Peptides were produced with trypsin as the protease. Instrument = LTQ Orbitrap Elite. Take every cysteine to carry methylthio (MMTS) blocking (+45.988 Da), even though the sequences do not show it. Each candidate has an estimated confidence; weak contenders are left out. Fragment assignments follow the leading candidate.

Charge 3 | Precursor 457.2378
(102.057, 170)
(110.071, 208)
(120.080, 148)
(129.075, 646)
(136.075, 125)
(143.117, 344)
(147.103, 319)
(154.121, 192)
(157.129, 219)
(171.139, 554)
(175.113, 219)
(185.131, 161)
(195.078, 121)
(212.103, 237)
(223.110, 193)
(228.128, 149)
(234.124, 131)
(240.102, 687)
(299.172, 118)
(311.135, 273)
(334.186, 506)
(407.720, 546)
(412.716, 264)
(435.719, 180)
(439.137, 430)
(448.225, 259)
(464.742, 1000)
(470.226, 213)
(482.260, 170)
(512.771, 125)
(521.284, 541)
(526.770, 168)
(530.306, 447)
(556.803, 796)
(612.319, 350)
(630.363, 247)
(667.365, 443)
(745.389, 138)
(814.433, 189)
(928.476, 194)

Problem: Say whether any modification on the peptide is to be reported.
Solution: Modifications to report: none.

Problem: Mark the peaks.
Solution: 464.74 is y7^2 | 556.80 is y9^2 | 407.72 is y6^2 | 521.28 is y8^2 | 334.19 is y5^2 | 530.31 is y4 | 667.37 is y5 | 612.32 is y10-17^2 | 311.14 is b3-18 | 110.07 is imm. H | 928.48 is y7 | 814.43 is y6 | 120.08 is imm. F | 512.77 is y8-17^2 | 299.17 is ALN internal

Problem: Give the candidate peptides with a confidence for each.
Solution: EQALNFHNQLR
Match confidence: 0.99
Also possible: nothing close